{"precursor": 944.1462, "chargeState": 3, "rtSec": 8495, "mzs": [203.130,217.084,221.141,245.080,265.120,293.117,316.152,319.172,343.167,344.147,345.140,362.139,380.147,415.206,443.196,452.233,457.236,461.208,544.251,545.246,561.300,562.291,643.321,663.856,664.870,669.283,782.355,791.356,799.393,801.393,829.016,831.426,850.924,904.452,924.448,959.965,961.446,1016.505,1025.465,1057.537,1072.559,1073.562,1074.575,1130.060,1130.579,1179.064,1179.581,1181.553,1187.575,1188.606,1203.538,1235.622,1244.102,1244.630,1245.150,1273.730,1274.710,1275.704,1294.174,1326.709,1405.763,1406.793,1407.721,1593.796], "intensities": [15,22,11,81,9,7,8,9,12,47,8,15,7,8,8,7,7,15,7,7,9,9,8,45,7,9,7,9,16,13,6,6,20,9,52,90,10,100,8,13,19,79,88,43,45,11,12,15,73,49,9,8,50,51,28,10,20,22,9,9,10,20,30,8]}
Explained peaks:
- y16++, 1016.505
- y15++, 959.965
- b2, 245.080
- y19++, 1187.575
- y14++, 924.448
- y20++, 1244.102
- b3, 344.147
- y10++, 663.856
- b10, 1130.579
- y18++, 1130.060
- a2, 217.084
- y13++, 850.924
- b7, 799.393
- b20-NH3++, 1181.553
- y12++, 801.393
- y8, 1057.537
- internal LDN, 343.167
- y19-NH3++, 1179.064
- b6-NH3, 669.283
- y10, 1326.709
- y20-NH3++, 1235.622
- a3, 316.152
- b4, 457.236
- y3, 452.233
- b7-NH3, 782.355
- y6, 831.426
Leading candidate: DEVLDNLLAFVC[+57.0215]DIRPEIHENYR
Est. probability: 0.99
Alternative assignments: n/a
Formula: C124H192N34O40S | Matched intensity: 55% | Backbone bonds with an ion: 13 of 22 | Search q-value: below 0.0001 | Source protein: V-type proton ATPase subunit G 1 (ATP6V1G1, O75348) | Organism: Homo sapiens | Residues whose order the peaks leave open: D1-E2, N6-L7, C12-D13, I14-R15, P16-E17, I18-E20, N21-R23

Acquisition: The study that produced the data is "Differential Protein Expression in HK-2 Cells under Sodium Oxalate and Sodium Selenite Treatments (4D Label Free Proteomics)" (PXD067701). Source organism: Homo sapiens. Sample conditions: strain: HK-2; material: cells. Enzymatic digestion was performed using trypsin. Spectra from Q Exactive, fragmentation method HCD.